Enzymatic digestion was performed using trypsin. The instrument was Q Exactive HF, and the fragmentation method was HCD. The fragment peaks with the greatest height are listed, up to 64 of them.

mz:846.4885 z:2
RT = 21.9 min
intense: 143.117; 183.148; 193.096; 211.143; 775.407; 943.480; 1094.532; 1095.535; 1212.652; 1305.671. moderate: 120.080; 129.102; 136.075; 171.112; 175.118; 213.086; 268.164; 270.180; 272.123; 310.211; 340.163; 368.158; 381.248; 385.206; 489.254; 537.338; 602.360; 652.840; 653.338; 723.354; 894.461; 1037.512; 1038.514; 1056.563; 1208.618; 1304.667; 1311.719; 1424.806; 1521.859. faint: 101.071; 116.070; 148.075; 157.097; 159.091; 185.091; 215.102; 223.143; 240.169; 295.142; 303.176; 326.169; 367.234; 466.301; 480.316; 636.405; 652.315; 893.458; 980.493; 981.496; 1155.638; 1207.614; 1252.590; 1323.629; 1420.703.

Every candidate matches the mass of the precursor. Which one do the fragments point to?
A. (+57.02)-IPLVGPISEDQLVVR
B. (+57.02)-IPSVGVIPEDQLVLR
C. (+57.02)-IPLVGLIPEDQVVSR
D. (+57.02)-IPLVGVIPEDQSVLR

Best fit: D
Match counts for b and y ions: 11 for A, 5 for B, 11 for C and 15 for D.

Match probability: 85%
Ions assigned:
175.118  y1
602.360  y5
943.480  y8
1056.563  y9
1155.638  y10
1212.652  y11
1311.719  y12
1424.806  y13
1521.859  y14
171.112  b1
268.164  b2
381.248  b3
480.316  b4
537.338  b5
636.405  b6
143.117  a1
240.169  a2
270.180  int. LVG
310.211  int. PLV
367.234  int. PLVG
466.301  int. PLVGV
101.071  immonium Q